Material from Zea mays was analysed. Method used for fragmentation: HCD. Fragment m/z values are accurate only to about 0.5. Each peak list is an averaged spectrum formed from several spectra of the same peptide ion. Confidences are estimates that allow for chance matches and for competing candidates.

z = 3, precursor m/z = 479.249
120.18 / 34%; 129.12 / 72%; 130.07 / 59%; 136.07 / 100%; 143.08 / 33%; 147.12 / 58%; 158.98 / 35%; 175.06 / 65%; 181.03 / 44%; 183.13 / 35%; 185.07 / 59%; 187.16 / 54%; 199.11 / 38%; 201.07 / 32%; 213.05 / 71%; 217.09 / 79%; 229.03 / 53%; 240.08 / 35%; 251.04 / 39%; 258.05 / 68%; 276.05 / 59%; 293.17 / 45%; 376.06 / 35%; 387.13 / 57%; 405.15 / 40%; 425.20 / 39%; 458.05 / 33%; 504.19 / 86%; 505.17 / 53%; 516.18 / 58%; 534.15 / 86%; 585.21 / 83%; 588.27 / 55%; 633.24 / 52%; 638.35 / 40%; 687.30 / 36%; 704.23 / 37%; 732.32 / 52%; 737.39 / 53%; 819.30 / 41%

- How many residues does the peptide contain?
  The peptide has 12 residues.

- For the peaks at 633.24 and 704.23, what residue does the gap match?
  The residue matching the gap of 70.99 is alanine (A), residue mass 71.04.

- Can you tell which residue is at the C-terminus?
  That is lysine (K).

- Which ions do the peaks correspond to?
  147.12 → y1 +K
534.15 → y4 +EEE
633.24 → y5 +V
704.23 → y6 +A
819.30 → y7 +D
504.19 → b4
732.32 → b6 +LD
276.05 → y2 or b2
405.15 → y3 or b3
516.18 → y9(2+) or b9(2+)

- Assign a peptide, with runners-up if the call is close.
  KFEVLDAVEEEK
Estimated probability: 0.99

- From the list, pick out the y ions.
  y1, y4, y5, y6 and y7.

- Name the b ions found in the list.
  b4 and b6.

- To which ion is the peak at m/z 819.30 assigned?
  m/z 819.30: y7, the last 7 residues (DAVEEEK), charge 1+.